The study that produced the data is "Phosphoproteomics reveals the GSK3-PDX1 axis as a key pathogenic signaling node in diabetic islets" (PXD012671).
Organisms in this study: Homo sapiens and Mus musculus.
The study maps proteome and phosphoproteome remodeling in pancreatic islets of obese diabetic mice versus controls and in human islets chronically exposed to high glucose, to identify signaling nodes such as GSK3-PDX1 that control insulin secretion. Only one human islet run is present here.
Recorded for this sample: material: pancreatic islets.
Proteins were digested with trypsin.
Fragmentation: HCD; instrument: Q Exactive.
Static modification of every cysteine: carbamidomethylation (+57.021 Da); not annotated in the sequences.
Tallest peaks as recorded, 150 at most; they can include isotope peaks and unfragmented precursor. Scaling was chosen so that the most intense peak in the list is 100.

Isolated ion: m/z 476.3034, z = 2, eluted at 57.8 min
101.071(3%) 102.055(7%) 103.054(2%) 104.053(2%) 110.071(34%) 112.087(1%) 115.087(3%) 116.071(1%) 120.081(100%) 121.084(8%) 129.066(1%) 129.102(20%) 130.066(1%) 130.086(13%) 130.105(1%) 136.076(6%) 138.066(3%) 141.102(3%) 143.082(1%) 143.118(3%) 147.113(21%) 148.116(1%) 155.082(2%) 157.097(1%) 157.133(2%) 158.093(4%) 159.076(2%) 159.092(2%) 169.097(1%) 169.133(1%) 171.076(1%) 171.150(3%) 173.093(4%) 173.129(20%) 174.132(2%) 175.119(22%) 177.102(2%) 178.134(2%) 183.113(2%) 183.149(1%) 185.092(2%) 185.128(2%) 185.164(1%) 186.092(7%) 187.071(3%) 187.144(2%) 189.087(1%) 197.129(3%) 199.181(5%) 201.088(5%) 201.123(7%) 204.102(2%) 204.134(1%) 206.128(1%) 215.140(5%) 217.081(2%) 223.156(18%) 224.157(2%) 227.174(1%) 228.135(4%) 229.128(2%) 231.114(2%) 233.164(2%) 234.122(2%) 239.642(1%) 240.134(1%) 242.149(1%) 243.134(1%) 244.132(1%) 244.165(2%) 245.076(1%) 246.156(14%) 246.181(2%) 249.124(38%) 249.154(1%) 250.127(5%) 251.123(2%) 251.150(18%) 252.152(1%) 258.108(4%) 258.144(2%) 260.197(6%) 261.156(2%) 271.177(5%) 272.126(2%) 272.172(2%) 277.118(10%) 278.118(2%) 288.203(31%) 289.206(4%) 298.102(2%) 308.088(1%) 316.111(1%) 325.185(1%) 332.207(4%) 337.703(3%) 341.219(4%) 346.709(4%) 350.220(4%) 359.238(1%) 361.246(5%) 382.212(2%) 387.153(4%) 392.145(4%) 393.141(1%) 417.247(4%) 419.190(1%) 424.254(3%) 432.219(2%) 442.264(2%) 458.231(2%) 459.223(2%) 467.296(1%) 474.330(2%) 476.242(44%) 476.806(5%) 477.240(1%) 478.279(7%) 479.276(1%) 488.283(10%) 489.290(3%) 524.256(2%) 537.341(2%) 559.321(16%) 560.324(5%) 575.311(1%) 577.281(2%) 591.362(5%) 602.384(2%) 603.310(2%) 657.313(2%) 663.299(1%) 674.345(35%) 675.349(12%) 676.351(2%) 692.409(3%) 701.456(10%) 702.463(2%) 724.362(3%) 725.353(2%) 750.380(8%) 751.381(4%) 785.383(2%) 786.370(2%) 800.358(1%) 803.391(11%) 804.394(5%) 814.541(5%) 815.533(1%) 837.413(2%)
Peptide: HLVQITIK
Reliability: 0.99
Other contenders: n/a
Chemical formula: C44H78N12O11
Theoretical neutral mass: 950.5913 Da
Precursor error: +1.0 ppm
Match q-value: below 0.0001
From protein: Translation initiation factor IF-3, mitochondrial (MTIF3, Q9H2K0)
Protein positions: 187-194
Observed mass: 950.592 Da
Labelled peaks:
m/z 101.071: imm. Q
m/z 110.071: imm. H
m/z 129.102: y1-H2O
m/z 130.086: y1-NH3
m/z 130.105: y1-H2O 13C
m/z 147.113: y1
m/z 148.116: y1 13C
m/z 223.156: a2
m/z 224.157: a2 13C
m/z 239.642: b4++
m/z 251.150: b2
m/z 252.152: b2 13C
m/z 260.197: y2
m/z 332.207: b3-H2O
m/z 337.703: b6-H2O++
m/z 341.219: LVQ internal
m/z 346.709: b6++
m/z 350.220: b3
m/z 361.246: y3
m/z 442.264: VQIT internal
m/z 467.296: p-H2O++
m/z 474.330: y4
m/z 478.279: b4
m/z 591.362: b5
m/z 602.384: y5
m/z 692.409: b6
m/z 701.456: y6
m/z 702.463: y6 13C
m/z 814.541: y7
Likely interfering peptide: TVFDEAIR (2+), giving y1 175.119, b2 201.123, y2 288.203, y3 359.238, y4 488.283, y5 603.310, b6 663.299, y6 750.380